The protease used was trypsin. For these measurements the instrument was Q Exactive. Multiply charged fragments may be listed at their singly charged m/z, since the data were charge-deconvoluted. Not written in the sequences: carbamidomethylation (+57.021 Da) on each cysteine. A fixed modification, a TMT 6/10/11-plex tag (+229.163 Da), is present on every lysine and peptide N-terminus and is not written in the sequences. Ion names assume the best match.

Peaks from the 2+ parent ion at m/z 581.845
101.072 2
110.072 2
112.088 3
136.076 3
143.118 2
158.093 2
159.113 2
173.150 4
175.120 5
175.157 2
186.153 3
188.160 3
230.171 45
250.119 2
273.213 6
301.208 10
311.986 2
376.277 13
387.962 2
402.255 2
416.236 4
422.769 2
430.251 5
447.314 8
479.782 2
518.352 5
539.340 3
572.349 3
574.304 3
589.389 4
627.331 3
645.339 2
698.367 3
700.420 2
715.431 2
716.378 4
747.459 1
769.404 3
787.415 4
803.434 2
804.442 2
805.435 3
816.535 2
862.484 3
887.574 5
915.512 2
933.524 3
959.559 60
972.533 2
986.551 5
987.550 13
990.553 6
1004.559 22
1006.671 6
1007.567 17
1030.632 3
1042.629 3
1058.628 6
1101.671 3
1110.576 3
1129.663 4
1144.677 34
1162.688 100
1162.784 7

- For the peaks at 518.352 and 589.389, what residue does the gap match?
  That is a gap of 71.037, so it matches alanine (A) (residue mass 71.037).

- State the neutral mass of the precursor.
  Mass (neutral) 1161.675 Da, computed as (m/z − 1.00728) × 2.

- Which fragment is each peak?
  [(230.171, "intact tag"), (273.213, "a1"), (301.208, "b1"), (376.277, "y1"), (416.236, "b2"), (447.314, "y2"), (518.352, "y3"), (574.304, "b4"), (589.389, "y4"), (627.331, "b5-H2O"), (645.339, "b5"), (698.367, "b6-H2O"), (716.378, "b6"), (747.459, "y6"), (769.404, "b7-H2O"), (787.415, "b7"), (862.484, "y7"), (1162.688, "prec")]

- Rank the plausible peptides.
  ADSAAAAK (high)

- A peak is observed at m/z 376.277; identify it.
  The ion at m/z 376.277 is y1, corresponding to the last residue (K), charge 1+.

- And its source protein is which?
  Cell shape-determining protein MreC (mreC, Q0KFF5), residues 305 to 312.

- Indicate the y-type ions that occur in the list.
  y1, y2, y3, y4, y6 and y7.